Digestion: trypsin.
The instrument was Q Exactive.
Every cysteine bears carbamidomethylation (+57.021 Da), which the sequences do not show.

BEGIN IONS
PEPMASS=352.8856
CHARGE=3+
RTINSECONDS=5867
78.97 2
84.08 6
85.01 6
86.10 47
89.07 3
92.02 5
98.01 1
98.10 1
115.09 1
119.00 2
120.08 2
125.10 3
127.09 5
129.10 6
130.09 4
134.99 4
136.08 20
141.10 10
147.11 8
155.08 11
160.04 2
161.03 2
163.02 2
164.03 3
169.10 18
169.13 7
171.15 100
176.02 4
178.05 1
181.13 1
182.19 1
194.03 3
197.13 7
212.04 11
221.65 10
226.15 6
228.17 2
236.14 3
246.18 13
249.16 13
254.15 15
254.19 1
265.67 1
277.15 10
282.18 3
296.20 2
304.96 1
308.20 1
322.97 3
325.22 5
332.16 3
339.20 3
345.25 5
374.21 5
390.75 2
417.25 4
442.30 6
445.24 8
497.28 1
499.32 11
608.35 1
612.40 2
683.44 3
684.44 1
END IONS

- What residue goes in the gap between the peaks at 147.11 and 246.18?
  Observed 99.07, residue mass 99.07, matched to valine (V).

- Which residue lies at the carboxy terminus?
  Lysine, K.

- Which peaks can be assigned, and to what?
  147.11: y1 +K
246.18: y2 +V
345.25: y3 +V
442.30: y4 +P
221.65: y4++
499.32: y5 +G
612.40: y6 +I
683.44: y7 +A
390.75: y8++ +P
277.15: b2 +YL
374.21: b3 +P
445.24: b4 +A
129.10: y1-H2O
130.09: y1-NH3
228.17: y2-H2O
249.16: a2
417.25: a4
254.15: internal-GPV
282.18: internal-LPA
296.20: internal-PVV
339.20: internal-PAIG
84.08: Imm-K-NH3
86.10: Imm-L/I
136.08: Imm-Y

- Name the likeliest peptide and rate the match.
  - YLPAIGPVVK (0.99)

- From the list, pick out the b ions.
  b2, b3 and b4.